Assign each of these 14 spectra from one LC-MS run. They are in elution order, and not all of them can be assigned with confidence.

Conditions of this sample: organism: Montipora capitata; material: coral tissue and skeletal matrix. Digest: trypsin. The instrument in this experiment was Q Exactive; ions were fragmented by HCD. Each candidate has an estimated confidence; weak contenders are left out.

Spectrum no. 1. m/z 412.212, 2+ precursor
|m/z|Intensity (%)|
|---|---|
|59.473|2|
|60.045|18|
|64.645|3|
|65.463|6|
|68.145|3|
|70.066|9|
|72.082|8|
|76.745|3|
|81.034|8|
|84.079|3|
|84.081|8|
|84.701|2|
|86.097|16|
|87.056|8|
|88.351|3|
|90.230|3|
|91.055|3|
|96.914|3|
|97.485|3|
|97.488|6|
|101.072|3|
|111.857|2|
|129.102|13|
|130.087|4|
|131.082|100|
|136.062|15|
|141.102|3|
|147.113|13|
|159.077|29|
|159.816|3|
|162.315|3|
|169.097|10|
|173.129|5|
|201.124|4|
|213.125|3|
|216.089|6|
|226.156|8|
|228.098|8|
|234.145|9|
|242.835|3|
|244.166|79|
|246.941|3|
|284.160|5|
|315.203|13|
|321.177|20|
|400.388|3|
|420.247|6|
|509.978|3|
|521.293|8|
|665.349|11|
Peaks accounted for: {"147.113": "y1 +K", "234.145": "y2 +S", "321.177": "y3 +S", "420.247": "y4 +V", "521.293": "y5 +T", "665.349": "y7 +GS", "159.077": "b2 +SA", "129.102": "y1-H2O", "130.087": "y1-NH3", "60.045": "a1", "131.082": "a2", "173.129": "int(TV-CO)", "201.124": "int(TV)", "72.082": "imm V", "84.081": "imm K-NH3"}
Candidates:
1. SAGSTVSSK, almost certain, 99%
PTMs: none
Formula: C32H58N10O15
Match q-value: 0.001
Observed mass: 822.409 Da

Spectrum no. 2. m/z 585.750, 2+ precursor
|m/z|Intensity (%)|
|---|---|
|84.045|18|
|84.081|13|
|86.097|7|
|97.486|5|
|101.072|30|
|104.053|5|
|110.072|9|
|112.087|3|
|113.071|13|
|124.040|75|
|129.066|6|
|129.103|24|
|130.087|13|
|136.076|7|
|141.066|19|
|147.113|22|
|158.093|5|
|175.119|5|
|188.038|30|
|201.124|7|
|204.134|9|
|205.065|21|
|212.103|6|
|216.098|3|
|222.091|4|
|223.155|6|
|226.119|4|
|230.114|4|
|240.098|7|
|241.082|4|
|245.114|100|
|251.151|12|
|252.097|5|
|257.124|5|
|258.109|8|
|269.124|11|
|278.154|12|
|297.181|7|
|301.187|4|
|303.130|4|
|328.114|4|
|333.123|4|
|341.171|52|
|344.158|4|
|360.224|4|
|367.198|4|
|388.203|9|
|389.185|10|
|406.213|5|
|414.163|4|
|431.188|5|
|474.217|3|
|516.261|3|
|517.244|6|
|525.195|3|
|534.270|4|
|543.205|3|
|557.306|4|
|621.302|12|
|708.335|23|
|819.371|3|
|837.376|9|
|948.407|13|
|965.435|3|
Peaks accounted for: {"147.113": "y1 +K", "278.154": "y2 +M", "406.213": "y3 +Q", "534.270": "y4 +Q", "621.302": "y5 +S", "708.335": "y6 +S", "837.376": "y7 +E", "965.435": "y8 +Q", "205.065": "b2 +GM[Oxidation]", "333.123": "b3 +Q", "129.103": "y1-H2O", "130.087": "y1-NH3", "388.203": "y3-H2O", "389.185": "y3-NH3", "516.261": "y4-H2O", "517.244": "y4-NH3", "819.371": "y7-H2O", "948.407": "y8-NH3", "474.217": "y8-H2O++", "141.066": "b2-CH4SO", "269.124": "b3-CH4SO", "303.130": "int(SSQ)", "344.158": "int(SQQ)", "431.188": "int(SSQQ)", "84.045": "imm E-H2O", "84.081": "imm K-NH3", "101.072": "imm Q", "104.053": "imm M"}
Candidates:
1. GM[Oxidation]QESSQQMK isolated at M+1, highly likely, 90%
PTMs: oxidation on M2
Formula: C44H76N14O19S2
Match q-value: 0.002
Observed mass: 1169.485 Da (M+1 peak)

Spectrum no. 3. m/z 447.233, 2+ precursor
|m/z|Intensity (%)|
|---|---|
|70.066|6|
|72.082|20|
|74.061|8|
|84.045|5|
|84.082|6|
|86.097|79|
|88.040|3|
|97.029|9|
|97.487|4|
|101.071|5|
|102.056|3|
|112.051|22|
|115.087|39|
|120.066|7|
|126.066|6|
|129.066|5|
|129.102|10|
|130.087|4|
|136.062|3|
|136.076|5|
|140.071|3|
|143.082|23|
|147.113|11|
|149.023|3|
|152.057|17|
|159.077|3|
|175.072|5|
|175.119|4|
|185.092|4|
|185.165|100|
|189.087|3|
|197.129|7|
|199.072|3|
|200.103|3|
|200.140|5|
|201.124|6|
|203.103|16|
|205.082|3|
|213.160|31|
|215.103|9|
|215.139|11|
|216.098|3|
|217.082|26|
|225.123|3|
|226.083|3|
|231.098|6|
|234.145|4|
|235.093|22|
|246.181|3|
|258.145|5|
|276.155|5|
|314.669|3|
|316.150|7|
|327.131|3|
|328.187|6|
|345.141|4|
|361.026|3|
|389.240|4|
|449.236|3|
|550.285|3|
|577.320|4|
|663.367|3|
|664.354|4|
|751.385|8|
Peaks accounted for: {"147.113": "y1 +K", "276.155": "y2 +E", "389.240": "y3 +L", "577.320": "y5 +ST", "664.354": "y6 +S", "751.385": "y7 +S", "143.082": "b2 +AA", "129.102": "y1-H2O", "130.087": "y1-NH3", "258.145": "y2-H2O", "115.087": "a2", "74.061": "imm T", "84.045": "imm E-H2O", "84.082": "imm K-NH3", "86.097": "imm L/I", "102.056": "imm E"}
Candidates:
1. AASSSTLEK, highly likely, 90%
PTMs: none
Formula: C36H64N10O16
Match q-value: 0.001
Observed mass: 892.451 Da

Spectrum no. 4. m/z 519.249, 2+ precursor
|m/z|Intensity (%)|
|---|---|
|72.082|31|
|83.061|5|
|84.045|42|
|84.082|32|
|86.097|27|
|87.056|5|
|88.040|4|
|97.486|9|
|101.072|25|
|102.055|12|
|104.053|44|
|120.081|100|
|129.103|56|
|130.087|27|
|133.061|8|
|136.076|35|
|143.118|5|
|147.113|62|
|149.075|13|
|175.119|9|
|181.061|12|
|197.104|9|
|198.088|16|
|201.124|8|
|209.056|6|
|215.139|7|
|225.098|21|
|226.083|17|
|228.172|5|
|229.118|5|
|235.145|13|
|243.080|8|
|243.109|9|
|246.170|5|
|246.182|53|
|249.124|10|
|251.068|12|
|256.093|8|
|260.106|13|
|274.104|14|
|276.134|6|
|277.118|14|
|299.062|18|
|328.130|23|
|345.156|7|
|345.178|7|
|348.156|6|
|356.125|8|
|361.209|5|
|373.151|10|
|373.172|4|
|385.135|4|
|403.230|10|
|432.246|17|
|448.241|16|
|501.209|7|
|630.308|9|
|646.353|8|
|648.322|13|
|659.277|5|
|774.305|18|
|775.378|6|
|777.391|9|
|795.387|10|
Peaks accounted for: {"147.113": "y1 +K", "403.230": "y5", "646.353": "y8 +SGV", "777.391": "y9 +M", "260.106": "b2 +MQ", "129.103": "y1-H2O", "130.087": "y1-NH3", "201.124": "y2-NH3", "243.080": "b2-NH3", "72.082": "imm V", "84.045": "imm Q-NH3", "84.082": "imm K-NH3", "101.072": "imm Q", "104.053": "imm M"}
Candidates:
1. MQMSGVGGAAK isolated at M+1, about even, 60%
2. M[Oxidation]EDVVSDVK, less likely, 10%
The evidence is split between these peptides.
Observed mass: 1036.483 Da (M+1 peak)

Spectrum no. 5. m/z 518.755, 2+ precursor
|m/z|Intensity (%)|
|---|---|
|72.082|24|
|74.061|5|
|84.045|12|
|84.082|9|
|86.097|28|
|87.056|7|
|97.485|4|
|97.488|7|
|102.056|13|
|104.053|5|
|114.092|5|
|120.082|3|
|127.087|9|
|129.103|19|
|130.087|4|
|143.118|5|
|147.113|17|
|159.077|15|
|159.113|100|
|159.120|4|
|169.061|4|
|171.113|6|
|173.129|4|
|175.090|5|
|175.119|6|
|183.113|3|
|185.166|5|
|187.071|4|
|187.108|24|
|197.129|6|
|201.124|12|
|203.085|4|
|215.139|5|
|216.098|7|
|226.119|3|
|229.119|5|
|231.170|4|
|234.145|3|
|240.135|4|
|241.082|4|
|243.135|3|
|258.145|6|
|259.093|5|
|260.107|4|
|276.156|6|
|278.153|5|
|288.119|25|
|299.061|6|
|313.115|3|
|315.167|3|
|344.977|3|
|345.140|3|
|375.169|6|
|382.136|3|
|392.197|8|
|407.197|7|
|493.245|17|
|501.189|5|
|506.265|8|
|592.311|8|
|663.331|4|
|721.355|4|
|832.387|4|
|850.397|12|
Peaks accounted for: {"147.113": "y1 +K", "278.153": "y2 +M", "392.197": "y3 +N", "493.245": "y4 +T", "592.311": "y5 +V", "721.355": "y6 +E", "850.397": "y7 +E", "187.108": "b2 +SV", "129.103": "y1-H2O", "130.087": "y1-NH3", "375.169": "y3-NH3", "832.387": "y7-H2O", "159.113": "a2", "173.129": "int(VT-CO)", "183.113": "int(VT-H2O)", "201.124": "int(VT)", "216.098": "int(TN)", "229.119": "int(VE)", "241.082": "int(EE-H2O)", "259.093": "int(EE)", "315.167": "int(VTN)", "72.082": "imm V", "74.061": "imm T", "84.045": "imm E-H2O", "84.082": "imm K-NH3", "87.056": "imm N", "102.056": "imm E", "104.053": "imm M"}
Candidates:
1. SVEEVTNMK, almost certain, 99%
PTMs: none
Formula: C42H73N11O17S
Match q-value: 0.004
Observed mass: 1035.495 Da

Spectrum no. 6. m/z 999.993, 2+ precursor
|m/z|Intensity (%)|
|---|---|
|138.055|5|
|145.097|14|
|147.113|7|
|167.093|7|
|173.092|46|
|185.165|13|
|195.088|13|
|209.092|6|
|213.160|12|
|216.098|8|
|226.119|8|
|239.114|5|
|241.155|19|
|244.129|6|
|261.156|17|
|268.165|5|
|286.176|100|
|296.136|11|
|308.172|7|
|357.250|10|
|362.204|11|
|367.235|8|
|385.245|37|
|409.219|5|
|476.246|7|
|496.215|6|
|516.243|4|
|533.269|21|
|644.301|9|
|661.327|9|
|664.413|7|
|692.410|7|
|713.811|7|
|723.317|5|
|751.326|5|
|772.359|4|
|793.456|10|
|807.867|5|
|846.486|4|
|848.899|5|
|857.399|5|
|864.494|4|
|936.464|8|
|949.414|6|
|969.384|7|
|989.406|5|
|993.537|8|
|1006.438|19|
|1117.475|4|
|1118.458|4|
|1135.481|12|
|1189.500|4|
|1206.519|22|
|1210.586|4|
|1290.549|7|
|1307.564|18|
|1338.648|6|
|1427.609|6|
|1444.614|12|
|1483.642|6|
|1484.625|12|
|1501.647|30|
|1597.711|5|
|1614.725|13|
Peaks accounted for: {"147.113": "y1 +K", "261.156": "y2 +N", "1501.647": "y14", "751.326": "y14++", "1614.725": "y15 +I", "807.867": "y15++", "857.399": "y16++ +V", "173.092": "b2 +TA", "286.176": "b3 +I", "385.245": "b4 +V", "244.129": "y2-NH3", "1483.642": "y14-H2O", "1484.625": "y14-NH3", "1597.711": "y15-NH3", "268.165": "b3-H2O", "367.235": "b4-H2O", "145.097": "a2", "357.250": "a4", "185.165": "int(IV-CO)", "213.160": "int(IV)", "239.114": "int(HT)"}
Candidates:
1. TAIVIAHTAEGC[Carbamidomethyl]QQGNSNK, highly likely, 85%
PTMs: carbamidomethylation on C12
Formula: C81H135N27O30S
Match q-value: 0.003
Observed mass: 1997.971 Da

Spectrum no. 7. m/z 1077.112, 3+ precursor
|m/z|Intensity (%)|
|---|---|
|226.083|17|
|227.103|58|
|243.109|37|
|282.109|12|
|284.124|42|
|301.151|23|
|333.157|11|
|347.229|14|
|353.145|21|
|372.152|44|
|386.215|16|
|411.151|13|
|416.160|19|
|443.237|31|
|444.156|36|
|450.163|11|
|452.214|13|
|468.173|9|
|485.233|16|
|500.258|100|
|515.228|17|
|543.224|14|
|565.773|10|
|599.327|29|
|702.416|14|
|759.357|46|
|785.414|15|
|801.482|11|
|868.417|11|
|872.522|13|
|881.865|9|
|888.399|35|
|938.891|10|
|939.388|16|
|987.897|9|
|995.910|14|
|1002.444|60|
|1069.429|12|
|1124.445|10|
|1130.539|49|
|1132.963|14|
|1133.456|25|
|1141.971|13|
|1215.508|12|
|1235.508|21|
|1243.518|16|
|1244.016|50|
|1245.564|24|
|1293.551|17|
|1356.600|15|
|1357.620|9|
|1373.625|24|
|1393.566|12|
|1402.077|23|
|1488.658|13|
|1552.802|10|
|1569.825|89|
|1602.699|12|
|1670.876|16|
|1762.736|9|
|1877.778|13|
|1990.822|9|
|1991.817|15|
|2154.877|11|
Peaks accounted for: {"1762.736": "b14", "1990.822": "b16 +VE", "1243.518": "b20-NH3++", "1991.817": "b16 isotope"}
Candidates:
1. LLC[Carbamidomethyl]DPESFVEYDM[Oxidation]FVEHNC[Carbamidomethyl]TEFGMED, less likely, 30%
2. ESDPNYDGM[Oxidation]WYDQPC[Carbamidomethyl]SSEKKYIC[Carbamidomethyl]ENP isolated at M+1, less likely, 15%
3. LLC[Carbamidomethyl]DPESFVEYDMFVEHNC[Carbamidomethyl]TEFGM[Oxidation]ED, less likely, 10%
Observed mass: 3228.314 Da

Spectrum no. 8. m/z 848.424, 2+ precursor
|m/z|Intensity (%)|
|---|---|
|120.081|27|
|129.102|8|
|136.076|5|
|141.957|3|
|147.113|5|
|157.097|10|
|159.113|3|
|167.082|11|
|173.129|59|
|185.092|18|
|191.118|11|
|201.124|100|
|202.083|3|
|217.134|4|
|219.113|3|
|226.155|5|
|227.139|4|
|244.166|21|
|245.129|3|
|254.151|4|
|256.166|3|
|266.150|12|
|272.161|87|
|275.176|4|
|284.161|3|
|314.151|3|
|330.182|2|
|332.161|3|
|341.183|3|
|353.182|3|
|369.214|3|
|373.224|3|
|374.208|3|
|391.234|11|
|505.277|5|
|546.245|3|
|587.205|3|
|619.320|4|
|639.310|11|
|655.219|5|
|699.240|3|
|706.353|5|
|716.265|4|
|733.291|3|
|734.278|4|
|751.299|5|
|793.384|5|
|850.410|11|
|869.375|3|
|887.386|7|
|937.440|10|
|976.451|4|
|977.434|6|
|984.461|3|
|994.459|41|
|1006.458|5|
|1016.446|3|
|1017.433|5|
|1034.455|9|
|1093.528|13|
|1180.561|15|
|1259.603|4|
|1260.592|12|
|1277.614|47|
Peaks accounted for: {"147.113": "y1 +K", "244.166": "y2 +P", "391.234": "y3 +F", "505.277": "y4 +N", "619.320": "y5 +N", "706.353": "y6 +S", "201.124": "b2 +SI", "272.161": "b3 +A", "129.102": "y1-H2O", "226.155": "y2-H2O", "227.139": "y2-NH3", "373.224": "y3-H2O", "374.208": "y3-NH3", "254.151": "b3-H2O", "173.129": "a2", "157.097": "int(PS-CO)", "167.082": "int(PS-H2O)", "185.092": "int(PS)", "202.083": "int(SN)", "217.134": "int(FP-CO)", "245.129": "int(FP)", "120.081": "imm F"}
Candidates:
1. SIAM[Oxidation]PSIGSGASNNFPK isolated at M+2, about even, 55%
2. SIAMP[Oxidation]SIGSGASNNFPK isolated at M+2, about even, 40%
These differ only in where the modification sits.
Observed mass: 1694.833 Da (M+2 peak)

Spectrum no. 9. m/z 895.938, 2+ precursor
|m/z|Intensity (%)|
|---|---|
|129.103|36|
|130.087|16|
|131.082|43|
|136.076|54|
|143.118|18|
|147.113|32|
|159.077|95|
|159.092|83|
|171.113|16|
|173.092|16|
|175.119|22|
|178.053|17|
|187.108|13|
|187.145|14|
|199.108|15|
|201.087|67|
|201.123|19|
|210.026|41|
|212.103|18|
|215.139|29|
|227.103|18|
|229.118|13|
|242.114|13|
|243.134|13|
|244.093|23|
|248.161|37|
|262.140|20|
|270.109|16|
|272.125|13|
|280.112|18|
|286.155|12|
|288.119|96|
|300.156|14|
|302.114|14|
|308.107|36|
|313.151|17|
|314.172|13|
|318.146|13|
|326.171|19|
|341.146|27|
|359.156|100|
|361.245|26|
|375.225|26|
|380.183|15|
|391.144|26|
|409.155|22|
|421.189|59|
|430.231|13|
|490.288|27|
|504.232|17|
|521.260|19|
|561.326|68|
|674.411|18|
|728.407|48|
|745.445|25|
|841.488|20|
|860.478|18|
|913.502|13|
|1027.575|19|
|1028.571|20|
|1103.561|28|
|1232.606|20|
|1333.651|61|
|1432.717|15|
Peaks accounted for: {"147.113": "y1 +K", "248.161": "y2 +T", "361.245": "y3 +L", "490.288": "y4 +E", "561.326": "y5 +A", "674.411": "y6 +I", "745.445": "y7 +A", "860.478": "y8 +D", "1103.561": "y10 +NE", "1232.606": "y11 +E", "1333.651": "y12 +T", "1432.717": "y13 +V", "159.077": "b2 +SA", "288.119": "b3 +E", "359.156": "b4 +A", "129.103": "y1-H2O", "130.087": "y1-NH3", "270.109": "b3-H2O", "341.146": "b4-H2O", "131.082": "a2", "143.118": "int(AV-CO)", "171.113": "int(AV)", "173.092": "int(AE-CO)", "187.145": "int(LT-CO)", "201.087": "int(AE)", "201.123": "int(VT)", "215.139": "int(LT)", "243.134": "int(EL)", "244.093": "int(EN)", "272.125": "int(AEA)", "300.156": "int(EAV)", "314.172": "int(IAE)"}
Candidates:
1. SAEAVTENEDAIAELTK, about even, 60%
2. SAEVATENEDAIAELTK, less likely, 10%
Two adjacent residues could be the other way round.
Observed mass: 1789.861 Da

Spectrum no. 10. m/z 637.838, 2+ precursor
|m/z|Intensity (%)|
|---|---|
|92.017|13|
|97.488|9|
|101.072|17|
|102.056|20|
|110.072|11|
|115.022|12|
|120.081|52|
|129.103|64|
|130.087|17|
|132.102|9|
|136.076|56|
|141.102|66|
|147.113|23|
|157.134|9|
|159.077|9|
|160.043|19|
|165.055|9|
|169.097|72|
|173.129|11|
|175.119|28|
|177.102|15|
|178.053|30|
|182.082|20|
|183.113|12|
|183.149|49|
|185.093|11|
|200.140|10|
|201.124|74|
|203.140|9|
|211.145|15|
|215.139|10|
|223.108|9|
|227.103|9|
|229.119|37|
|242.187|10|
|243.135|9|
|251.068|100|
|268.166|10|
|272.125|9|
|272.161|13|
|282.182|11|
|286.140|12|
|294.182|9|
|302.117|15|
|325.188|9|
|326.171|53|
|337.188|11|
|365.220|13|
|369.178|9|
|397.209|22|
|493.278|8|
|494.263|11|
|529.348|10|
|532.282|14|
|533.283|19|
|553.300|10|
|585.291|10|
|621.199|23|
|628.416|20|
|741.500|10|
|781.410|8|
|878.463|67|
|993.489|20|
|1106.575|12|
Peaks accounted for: {"175.119": "y1 +R", "529.348": "y4 +QLI", "628.416": "y5 +V", "741.500": "y6 +I", "102.056": "a1", "101.072": "imm Q"}
Candidates:
1. EDSSN[Deamidated]IVQLIR, less likely, 35%
2. EDSSNIVQLIR isolated at M+1, less likely, 5%
3. LPAPDHQQGRR, less likely, 5%
Observed mass: 1273.661 Da

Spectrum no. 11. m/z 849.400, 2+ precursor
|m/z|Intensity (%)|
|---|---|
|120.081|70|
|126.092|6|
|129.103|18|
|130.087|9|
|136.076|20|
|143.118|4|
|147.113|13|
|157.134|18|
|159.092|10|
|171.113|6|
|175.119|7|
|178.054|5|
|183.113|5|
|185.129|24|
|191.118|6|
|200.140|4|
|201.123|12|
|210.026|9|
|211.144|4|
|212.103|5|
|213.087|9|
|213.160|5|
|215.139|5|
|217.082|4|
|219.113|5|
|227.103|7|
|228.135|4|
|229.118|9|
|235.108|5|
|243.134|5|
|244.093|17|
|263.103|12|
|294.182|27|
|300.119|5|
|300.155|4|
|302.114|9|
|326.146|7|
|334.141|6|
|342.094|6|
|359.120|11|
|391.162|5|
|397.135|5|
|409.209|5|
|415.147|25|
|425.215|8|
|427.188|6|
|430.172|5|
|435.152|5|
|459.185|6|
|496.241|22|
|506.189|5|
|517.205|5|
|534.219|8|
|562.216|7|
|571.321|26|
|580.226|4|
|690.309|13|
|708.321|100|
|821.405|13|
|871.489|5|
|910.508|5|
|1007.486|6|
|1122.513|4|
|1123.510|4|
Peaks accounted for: {"147.113": "y1 +K", "294.182": "y2 +F", "409.209": "y3 +D", "496.241": "y4 +S", "708.321": "y6 +PD", "821.405": "y7 +I", "1007.486": "y8 +W", "1122.513": "y9 +D", "185.129": "b2 +LA", "690.309": "b6", "129.103": "y1-H2O", "130.087": "y1-NH3", "157.134": "a2", "191.118": "int(AF-CO)", "211.144": "int(IP)", "213.087": "int(PD)", "219.113": "int(AF)", "235.108": "int(FD-CO)", "244.093": "int(DQ)", "263.103": "int(FD)", "300.119": "int(PDS)", "302.114": "int(DW)", "334.141": "int(AFD)", "359.120": "int(DQD)", "391.162": "int(FDQ)", "415.147": "int(PDSD)", "430.172": "int(QDW)", "506.189": "int(FDQD)", "562.216": "int(PDSDF)", "120.081": "imm F", "159.092": "imm W", "1123.510": "y9 isotope"}
Candidates:
1. LAFDQDWIPDSDFK isolated at M+1, almost certain, 99%
PTMs: none
Formula: C79H109N17O25
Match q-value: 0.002
Observed mass: 1696.785 Da (M+1 peak)

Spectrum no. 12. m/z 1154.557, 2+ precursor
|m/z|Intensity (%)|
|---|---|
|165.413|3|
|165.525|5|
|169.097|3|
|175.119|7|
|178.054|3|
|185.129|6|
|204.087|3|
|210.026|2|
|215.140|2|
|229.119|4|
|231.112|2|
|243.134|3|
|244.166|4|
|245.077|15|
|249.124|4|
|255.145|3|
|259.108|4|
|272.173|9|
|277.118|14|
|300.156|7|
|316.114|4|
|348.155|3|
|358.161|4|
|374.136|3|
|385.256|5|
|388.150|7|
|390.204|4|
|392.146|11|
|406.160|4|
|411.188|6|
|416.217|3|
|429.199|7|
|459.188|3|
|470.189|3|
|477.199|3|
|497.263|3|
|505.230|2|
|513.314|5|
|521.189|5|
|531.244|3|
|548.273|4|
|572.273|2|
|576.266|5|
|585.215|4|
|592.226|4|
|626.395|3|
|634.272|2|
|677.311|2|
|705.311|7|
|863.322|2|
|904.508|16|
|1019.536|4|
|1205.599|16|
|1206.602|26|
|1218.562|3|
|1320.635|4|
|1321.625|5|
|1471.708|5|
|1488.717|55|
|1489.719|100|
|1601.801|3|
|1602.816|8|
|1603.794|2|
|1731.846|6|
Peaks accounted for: {"175.119": "y1 +R", "272.173": "y2 +P", "385.256": "y3 +L", "513.314": "y4 +Q", "626.395": "y5 +I", "904.508": "y7 +FM", "1019.536": "y8 +D", "1205.599": "y10 +GE", "1320.635": "y11 +D", "1488.717": "y13 +PA", "1601.801": "y14 +I", "185.129": "b2 +AL", "300.156": "b3 +D", "429.199": "b4 +E", "576.266": "b5 +F", "705.311": "b6 +E", "255.145": "y2-NH3", "411.188": "b4-H2O", "548.273": "a5", "677.311": "a6", "358.161": "int(LDE)", "374.136": "int(DEF-H2O)", "388.150": "int(EFE-H2O)", "390.204": "int(FEI)", "392.146": "int(DEF)", "406.160": "int(EFE)", "470.189": "int(PADGE)", "505.230": "int(LDEF)", "521.189": "int(DEFE)", "585.215": "int(PADGED)", "1206.602": "y10 isotope", "1489.719": "y13 isotope", "1602.816": "y14 isotope"}
Candidates:
1. ALDEFEIPADGEDFMIQLPR isolated at M+2, almost certain, 99%
PTMs: none
Formula: C103H156N24O34S
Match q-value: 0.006
Observed mass: 2307.099 Da (M+2 peak)

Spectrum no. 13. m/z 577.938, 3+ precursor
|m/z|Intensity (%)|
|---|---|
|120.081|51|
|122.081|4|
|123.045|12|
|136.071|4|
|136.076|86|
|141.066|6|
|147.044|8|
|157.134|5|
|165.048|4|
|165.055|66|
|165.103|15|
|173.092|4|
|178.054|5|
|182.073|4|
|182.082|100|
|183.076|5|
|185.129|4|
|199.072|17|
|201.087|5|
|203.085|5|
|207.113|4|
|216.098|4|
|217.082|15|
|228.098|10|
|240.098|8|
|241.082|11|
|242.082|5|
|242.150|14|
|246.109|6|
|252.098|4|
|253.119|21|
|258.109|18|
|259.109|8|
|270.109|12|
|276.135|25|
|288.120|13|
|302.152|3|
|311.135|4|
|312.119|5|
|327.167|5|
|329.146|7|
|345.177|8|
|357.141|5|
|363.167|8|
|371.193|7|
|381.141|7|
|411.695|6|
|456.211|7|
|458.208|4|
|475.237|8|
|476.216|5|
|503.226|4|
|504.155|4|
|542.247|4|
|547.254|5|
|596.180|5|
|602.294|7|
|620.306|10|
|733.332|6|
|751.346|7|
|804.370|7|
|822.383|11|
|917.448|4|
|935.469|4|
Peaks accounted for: {"182.082": "y1 +Y", "253.119": "y2 +A", "276.135": "b2 +FQ", "363.167": "b3 +S", "620.306": "b6 +SAV", "751.346": "b7 +M", "822.383": "b8 +A", "935.469": "b9 +L", "259.109": "b2-NH3", "503.226": "b5-H2O", "602.294": "b6-H2O", "733.332": "b7-H2O", "804.370": "b8-H2O", "917.448": "b9-H2O", "157.134": "int(AL-CO)", "173.092": "int(EA-CO)", "183.076": "int(EA-H2O)", "185.129": "int(AL)", "199.072": "int(SE-H2O)", "201.087": "int(EA)", "203.085": "int(MA)", "216.098": "int(QS)", "217.082": "int(SE)", "228.098": "int(SSA-H2O)", "240.098": "int(QE-H2O)", "242.150": "int(LQ)", "246.109": "int(SSA)", "258.109": "int(QE)", "270.109": "int(EAS-H2O)", "288.120": "int(EAS)", "302.152": "int(AVM)", "311.135": "int(QEA-H2O)", "329.146": "int(QEA)", "345.177": "int(SSAV)", "371.193": "int(LQE)", "120.081": "imm F", "136.076": "imm Y"}
Candidates:
1. FQSSAVMALQEASEAY, almost certain, 99%
PTMs: none
Formula: C75H114N18O27S
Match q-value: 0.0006
Observed mass: 1730.792 Da

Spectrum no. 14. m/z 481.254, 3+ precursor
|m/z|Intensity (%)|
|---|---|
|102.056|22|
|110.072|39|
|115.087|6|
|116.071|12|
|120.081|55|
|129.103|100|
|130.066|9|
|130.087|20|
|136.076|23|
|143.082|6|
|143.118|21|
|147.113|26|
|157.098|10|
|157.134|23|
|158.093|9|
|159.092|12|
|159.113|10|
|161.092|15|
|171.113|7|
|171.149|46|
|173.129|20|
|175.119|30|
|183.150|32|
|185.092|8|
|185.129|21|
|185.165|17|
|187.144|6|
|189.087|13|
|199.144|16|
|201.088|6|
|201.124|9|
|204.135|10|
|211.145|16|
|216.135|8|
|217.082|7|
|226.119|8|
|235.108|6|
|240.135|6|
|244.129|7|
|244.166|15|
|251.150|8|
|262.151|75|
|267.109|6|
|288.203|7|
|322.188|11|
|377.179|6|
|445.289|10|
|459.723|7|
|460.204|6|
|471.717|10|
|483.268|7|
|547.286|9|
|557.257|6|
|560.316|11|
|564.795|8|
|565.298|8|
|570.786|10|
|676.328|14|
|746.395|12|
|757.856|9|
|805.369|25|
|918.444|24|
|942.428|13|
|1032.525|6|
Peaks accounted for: {"147.113": "y1 +K", "204.135": "y2 +G", "189.087": "b2 +TS", "129.103": "y1-H2O", "130.087": "y1-NH3", "161.092": "a2", "102.056": "imm E", "120.081": "imm F"}
Candidates:
1. TSISEDKIESFGK isolated at M+1, less likely, 35%
Observed mass: 1440.740 Da (M+1 peak)